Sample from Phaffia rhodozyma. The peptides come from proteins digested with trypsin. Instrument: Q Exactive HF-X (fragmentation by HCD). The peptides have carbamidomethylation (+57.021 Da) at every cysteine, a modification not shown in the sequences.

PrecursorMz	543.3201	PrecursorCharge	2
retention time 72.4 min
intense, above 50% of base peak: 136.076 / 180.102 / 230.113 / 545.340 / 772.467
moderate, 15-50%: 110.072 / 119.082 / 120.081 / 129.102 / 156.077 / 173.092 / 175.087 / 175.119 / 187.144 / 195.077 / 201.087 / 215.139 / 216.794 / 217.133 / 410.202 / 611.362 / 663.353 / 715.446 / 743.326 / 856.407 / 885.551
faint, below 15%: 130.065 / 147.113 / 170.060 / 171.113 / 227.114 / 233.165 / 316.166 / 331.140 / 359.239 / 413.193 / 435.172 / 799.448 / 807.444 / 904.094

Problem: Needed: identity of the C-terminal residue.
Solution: R (arginine).

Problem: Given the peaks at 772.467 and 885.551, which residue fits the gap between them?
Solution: For a gap of 113.084, the match is leucine or isoleucine (L/I), with residue mass 113.084.

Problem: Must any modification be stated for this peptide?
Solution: No, there is none to report.

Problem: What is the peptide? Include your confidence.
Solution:
  EALGGLSVAIR, confident, 99%

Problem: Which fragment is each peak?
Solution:
y8 772.47
y5 545.34
y1 175.12
y7 715.45
b2 201.09
a2 173.09
y9 885.55
b5-H2O 410.20
y3 359.24

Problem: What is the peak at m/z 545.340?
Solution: The m/z 545.340 peak is y5, meaning the last 5 residues (SVAIR), charge 1+.

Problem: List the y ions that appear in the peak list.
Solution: y1, y3, y5, y7, y8 and y9.